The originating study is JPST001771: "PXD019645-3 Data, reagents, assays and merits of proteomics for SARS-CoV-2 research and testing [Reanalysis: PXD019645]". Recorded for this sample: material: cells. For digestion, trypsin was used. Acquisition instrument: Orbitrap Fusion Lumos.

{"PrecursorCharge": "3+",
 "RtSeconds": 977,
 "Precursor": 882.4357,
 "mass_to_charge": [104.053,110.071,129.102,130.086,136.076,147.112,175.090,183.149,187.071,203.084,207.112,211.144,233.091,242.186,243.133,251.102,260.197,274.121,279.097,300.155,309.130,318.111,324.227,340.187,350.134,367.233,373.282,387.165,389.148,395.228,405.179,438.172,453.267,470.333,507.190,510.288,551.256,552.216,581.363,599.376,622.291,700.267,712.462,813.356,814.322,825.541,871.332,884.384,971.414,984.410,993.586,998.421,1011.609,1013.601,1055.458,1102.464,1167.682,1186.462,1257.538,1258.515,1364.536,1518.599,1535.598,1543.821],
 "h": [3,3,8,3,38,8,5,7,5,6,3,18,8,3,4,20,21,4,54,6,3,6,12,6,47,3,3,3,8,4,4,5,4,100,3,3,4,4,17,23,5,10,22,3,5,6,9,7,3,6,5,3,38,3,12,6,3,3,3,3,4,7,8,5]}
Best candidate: YDAMALGNHEFDNGVEGLIEPLLK
Probability correct: 0.99
Chemical formula: C118H181N29O38S
Monoisotopic mass: 2644.2843 Da
Error: +0.4 ppm
Bonds covered: 15 of 23
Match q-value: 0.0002
Measured neutral mass: 2644.285 Da
Order not fixed by the main ion series: Y1-D2, M4-A5, L6-E10, F11-D12, E16-G17
Peaks accounted for: Imm-M (104.053), Imm-H (110.071), y1-18 (129.102), y1-17 (130.086), Imm-Y (136.076), y1 (147.112), internal-AM-28 (175.090), internal-PL-28 (183.149), internal-DA (187.071), internal-AM (203.084), internal-PL (211.144), y2-18 (242.186), internal-IE (243.133), a2 (251.102), y2 (260.197), internal-AMA (274.121), b2 (279.097), internal-EGL (300.155), internal-GNH (309.130), internal-DAM (318.111), internal-PLL (324.227), internal-IEP (340.187), b3 (350.134), y3 (373.282), internal-DAMA (389.148), internal-GNHE (438.172), internal-LIEP (453.267), y4 (470.333), b5 (552.216), y5-18 (581.363), y5 (599.376), y6 (712.462), y7 (825.541), y9-18 (993.586), y9 (1011.609), b10 (1102.464), y11 (1167.682), b12 (1364.536), b14-17 (1518.599), b14 (1535.598), y14 (1543.821)